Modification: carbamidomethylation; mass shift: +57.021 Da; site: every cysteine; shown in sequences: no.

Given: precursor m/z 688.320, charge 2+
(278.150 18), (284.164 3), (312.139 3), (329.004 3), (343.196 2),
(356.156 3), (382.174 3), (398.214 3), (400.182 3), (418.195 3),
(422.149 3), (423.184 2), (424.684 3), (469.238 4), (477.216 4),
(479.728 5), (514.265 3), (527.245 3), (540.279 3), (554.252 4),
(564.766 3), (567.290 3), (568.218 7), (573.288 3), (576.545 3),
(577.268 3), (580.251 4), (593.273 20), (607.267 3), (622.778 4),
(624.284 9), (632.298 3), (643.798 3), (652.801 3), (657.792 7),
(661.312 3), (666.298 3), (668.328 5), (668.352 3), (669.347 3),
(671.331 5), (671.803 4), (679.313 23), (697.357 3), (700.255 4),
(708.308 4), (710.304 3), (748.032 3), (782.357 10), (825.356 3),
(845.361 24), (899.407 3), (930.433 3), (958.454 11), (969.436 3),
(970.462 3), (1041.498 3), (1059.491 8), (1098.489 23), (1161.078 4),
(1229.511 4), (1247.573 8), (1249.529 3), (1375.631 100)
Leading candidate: AGTSTLHDWEMK, probability 99%
Chemical formula: C59H90N16O20S
Calculated monoisotopic mass: 1374.6238 Da
Explained intensity: 68%
Bond coverage: 10 of 11
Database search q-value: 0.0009
Observed mass: 1374.625 Da
Annotation:
- y2, 278.15
- y4, 593.27
- y5, 708.31
- y6, 845.36
- y6 2+, 423.18
- y7, 958.45
- y7 2+, 479.73
- y8, 1059.49
- y10, 1247.57
- y10 2+, 624.28
- y11 2+, 652.80
- b5, 418.20
- b7, 668.33
- b9, 969.44
- b10, 1098.49
- b11, 1229.51
- y8-H2O, 1041.50
- y9-H2O 2+, 564.77
- y11-H2O 2+, 643.80
- b5-H2O, 400.18
- precursor-H2O 2+, 679.31
- precursor, 1375.63
- internal HDWE, 568.22

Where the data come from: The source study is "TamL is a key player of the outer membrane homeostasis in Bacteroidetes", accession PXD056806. Derived from Flavobacterium johnsoniae. The sample: medium: CYE medium. Protease used: trypsin. Data were collected on timsTOF Pro.